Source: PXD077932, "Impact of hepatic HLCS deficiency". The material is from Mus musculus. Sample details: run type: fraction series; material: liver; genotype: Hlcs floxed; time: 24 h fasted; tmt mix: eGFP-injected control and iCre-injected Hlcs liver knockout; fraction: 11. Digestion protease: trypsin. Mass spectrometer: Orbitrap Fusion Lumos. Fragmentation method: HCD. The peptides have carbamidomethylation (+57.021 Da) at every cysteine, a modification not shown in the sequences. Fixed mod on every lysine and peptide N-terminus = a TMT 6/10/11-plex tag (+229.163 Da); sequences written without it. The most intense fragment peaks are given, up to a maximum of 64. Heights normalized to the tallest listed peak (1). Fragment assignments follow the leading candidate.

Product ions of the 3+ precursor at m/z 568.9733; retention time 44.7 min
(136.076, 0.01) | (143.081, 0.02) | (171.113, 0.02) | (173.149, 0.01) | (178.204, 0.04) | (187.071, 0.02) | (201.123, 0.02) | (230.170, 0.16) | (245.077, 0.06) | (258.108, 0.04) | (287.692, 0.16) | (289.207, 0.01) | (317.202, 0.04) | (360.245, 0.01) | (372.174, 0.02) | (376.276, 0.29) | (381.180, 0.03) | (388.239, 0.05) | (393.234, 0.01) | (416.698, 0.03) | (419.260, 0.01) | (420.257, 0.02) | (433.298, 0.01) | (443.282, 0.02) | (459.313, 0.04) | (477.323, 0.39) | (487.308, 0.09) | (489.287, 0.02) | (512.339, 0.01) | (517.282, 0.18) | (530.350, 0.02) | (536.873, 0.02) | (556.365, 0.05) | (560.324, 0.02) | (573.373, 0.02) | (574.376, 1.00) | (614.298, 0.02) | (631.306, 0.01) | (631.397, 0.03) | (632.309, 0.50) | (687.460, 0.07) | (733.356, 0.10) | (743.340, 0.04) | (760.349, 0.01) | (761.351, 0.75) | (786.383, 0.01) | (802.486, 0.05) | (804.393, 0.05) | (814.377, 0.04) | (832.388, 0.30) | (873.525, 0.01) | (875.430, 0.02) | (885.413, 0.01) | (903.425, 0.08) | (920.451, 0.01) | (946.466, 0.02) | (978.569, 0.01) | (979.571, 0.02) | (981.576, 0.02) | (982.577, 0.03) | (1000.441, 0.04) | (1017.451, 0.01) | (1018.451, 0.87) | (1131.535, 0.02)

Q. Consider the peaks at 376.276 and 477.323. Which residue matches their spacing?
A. A gap of 101.047 fits threonine (T), residue mass 101.048.

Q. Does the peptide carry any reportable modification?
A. None to report.

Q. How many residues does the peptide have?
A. 12 amino acid residues.

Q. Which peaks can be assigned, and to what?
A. 376.28 -> y1; 477.32 -> y2; 574.38 -> y3; 287.69 -> y3++; 687.46 -> y4; 802.49 -> y5; 873.53 -> y6; 317.20 -> b1; 388.24 -> b2; 517.28 -> b3; 632.31 -> b4; 761.35 -> b5; 832.39 -> b6; 903.43 -> b7; 1018.45 -> b8; 1131.54 -> b9; 459.31 -> y2-H2O; 556.37 -> y3-H2O; 393.23 -> y5-NH3++; 614.30 -> b4-H2O; 743.34 -> b5-H2O; 814.38 -> b6-H2O; 885.41 -> b7-H2O; 1000.44 -> b8-H2O; 289.21 -> a1; 360.25 -> a2; 489.29 -> a3; 733.36 -> a5; 804.39 -> a6; 875.43 -> a7; 143.08 -> int. AA; 187.07 -> int. AD; 245.08 -> int. ED; 258.11 -> int. AAD; 230.17 -> intact tag

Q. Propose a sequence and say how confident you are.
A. SAEDEAADLPTK
P(correct): 99%

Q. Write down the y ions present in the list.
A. y1, y2, y3, y4, y5 and y6.

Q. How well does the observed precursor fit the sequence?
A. Against the calculated m/z of 568.9734, the error is -0.2 ppm.

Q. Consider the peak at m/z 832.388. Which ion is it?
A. The identity of the m/z 832.388 peak is b6: the first 6 residues (SAEDEA), charge 1+.

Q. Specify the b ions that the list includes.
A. b1, b2, b3, b4, b5, b6, b7, b8 and b9.